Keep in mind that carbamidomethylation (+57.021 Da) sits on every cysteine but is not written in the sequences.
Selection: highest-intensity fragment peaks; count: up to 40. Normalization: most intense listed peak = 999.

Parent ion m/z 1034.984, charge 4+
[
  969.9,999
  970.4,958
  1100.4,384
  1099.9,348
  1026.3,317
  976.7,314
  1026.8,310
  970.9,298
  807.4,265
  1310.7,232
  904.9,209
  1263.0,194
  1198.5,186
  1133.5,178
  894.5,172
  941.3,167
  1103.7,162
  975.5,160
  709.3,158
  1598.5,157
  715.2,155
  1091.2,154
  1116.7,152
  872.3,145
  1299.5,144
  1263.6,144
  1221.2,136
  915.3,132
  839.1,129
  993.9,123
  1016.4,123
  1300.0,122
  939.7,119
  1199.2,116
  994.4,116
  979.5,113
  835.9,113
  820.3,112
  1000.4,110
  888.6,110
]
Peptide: LQAYLEDHAEEEANEEDVLGDETEEEEPKPIELPVK (probable)
Molecular formula: C178H274N42O71 | From protein: SAP domain-containing ribonucleoprotein (Sarnp, Q9D1J3) | Location: 38-73 | Protein's organism: Mus musculus | Observed mass: 4135.907 Da
Explained peaks: 969.9 -> y17 2+; 970.4 -> b8; 1100.4 -> b19 2+; 1026.3 -> y18 2+; 807.4 -> b14 2+; 1310.7 -> y23-H2O 2+; 1263.0 -> y22 2+; 1198.5 -> y21 2+; 1133.5 -> y20 2+; 715.2 -> b12 2+; 1299.5 -> b11; 993.9 -> b17 2+

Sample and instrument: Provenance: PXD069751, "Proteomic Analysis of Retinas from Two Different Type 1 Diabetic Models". The biological source of the sample is Mus musculus. Experimental condition: material: retina. Digestion enzyme: trypsin. Recorded with CID fragmentation (instrument: Orbitrap Eclipse). Fragment tolerance: 0.5 m/z.